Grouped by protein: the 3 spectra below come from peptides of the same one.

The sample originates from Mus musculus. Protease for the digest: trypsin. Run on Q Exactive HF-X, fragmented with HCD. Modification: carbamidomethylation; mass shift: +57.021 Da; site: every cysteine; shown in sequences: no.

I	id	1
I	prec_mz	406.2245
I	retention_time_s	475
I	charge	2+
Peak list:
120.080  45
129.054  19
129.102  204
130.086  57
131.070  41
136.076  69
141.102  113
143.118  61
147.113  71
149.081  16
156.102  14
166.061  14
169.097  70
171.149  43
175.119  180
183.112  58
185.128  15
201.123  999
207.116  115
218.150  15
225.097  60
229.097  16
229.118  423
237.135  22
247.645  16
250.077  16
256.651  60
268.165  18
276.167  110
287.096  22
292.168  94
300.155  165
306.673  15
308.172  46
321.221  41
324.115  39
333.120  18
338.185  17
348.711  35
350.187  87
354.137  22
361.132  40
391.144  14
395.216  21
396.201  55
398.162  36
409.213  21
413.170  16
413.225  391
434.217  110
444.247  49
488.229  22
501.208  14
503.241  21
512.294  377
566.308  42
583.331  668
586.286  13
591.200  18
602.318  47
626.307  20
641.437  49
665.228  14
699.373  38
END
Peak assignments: a2 at 201.12 | y5 at 583.33 | b2 at 229.12 | y3 at 413.23 | y4 at 512.29 | y1 at 175.12 | b3 at 300.16 | y2 at 276.17 | y5++ at 292.17 | y4++ at 256.65 | y3-NH3 at 396.20 | AVH internal at 308.17 | y5-NH3 at 566.31 | y6++ at 348.71 | VH internal at 237.14 | y3-H2O at 395.22 | VHT internal at 338.19 | y4-H2O++ at 247.65 | LA internal at 185.13
Candidate: DLAVHTR, probability 0.99

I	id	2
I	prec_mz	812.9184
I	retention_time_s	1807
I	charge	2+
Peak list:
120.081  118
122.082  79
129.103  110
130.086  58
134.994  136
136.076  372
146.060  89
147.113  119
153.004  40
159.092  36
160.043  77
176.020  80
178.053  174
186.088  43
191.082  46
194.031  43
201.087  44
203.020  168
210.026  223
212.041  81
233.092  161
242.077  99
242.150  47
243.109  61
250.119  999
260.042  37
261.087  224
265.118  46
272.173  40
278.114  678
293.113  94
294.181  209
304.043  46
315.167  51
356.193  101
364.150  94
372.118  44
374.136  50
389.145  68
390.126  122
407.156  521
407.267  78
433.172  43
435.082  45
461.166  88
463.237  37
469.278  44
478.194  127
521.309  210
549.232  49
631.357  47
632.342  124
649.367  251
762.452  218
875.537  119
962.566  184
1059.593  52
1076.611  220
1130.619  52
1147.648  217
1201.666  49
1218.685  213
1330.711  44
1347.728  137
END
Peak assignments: a2 at 250.12 | b2 at 278.11 | b3 at 407.16 | imm(Y) at 136.08 | y5 at 649.37 | b2-NH3 at 261.09 | y9 at 1076.61 | y6 at 762.45 | y10 at 1147.65 | y11 at 1218.69 | y4 at 521.31 | y2 at 294.18 | y8 at 962.57 | y12 at 1347.73 | b4 at 478.19 | y5-NH3 at 632.34 | b3-NH3 at 390.13 | y7 at 875.54 | y1 at 147.11 | imm(F) at 120.08 | y1-H2O at 129.10 | IQN internal at 356.19 | YE internal at 293.11 | YEA internal at 364.15 | b4-NH3 at 461.17 | y3 at 407.27 | b3-H2O at 389.15 | QN internal at 243.11 | y1-NH3 at 130.09 | y9-NH3 at 1059.59 | y10-NH3 at 1130.62 | NSL internal at 315.17 | y11-NH3 at 1201.67 | b5 at 549.23 | IQ internal at 242.15 | YE-CO internal at 265.12 | y12-NH3 at 1330.71 | EA internal at 201.09 | LIQN internal at 469.28 | AN internal at 186.09
Candidate: NYEAANSLIQNLFK, probability 0.99

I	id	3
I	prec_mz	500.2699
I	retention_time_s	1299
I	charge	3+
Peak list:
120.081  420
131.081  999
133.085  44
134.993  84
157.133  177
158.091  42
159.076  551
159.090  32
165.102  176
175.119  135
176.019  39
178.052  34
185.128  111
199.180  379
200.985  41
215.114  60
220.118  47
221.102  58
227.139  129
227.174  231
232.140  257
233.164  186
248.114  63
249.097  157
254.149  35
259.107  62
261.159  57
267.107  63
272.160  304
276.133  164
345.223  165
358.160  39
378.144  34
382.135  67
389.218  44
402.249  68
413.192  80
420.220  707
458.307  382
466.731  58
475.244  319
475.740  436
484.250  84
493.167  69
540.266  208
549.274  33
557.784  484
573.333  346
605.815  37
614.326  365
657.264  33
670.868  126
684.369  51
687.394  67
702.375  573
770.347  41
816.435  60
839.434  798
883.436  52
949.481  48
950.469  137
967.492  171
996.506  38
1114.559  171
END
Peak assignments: a2 at 131.08 | y7 at 839.43 | y7++ at 420.22 | y6 at 702.38 | b2 at 159.08 | y9++ at 557.78 | y8-NH3++ at 475.74 | imm(F) at 120.08 | y4 at 458.31 | LL-CO internal at 199.18 | y10++ at 614.33 | y5 at 573.33 | y8-H2O++ at 475.24 | b3 at 272.16 | y2 at 232.14 | LL internal at 227.17 | LF-CO internal at 233.16 | AL-CO internal at 157.13 | y8 at 967.49 | y9 at 1114.56 | y3 at 345.22 | FQ internal at 276.13 | HE-H2O internal at 249.10 | y8-NH3 at 950.47 | y1 at 175.12 | y11++ at 670.87 | AL internal at 185.13 | y8++ at 484.25 | FQH internal at 413.19 | HED internal at 382.14 | HE internal at 267.11 | y2-NH3 at 215.11 | LF internal at 261.16 | y6-H2O at 684.37 | y8-H2O at 949.48 | LFQ internal at 389.22 | y1-NH3 at 158.09 | EDL internal at 358.16 | y10-NH3++ at 605.82 | b3-H2O at 254.15 | y9-NH3++ at 549.27
Candidate: SALLFQHEDLIGR, probability 0.99

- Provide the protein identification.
  Piwi-like protein 1 (Piwil1, Q9JMB7).

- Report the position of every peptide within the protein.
  SALLFQHEDLIGR (148-160), DLAVHTR (406-412), NYEAANSLIQNLFK (505-518).

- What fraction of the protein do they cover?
  Covered residues: 34/862 (4%).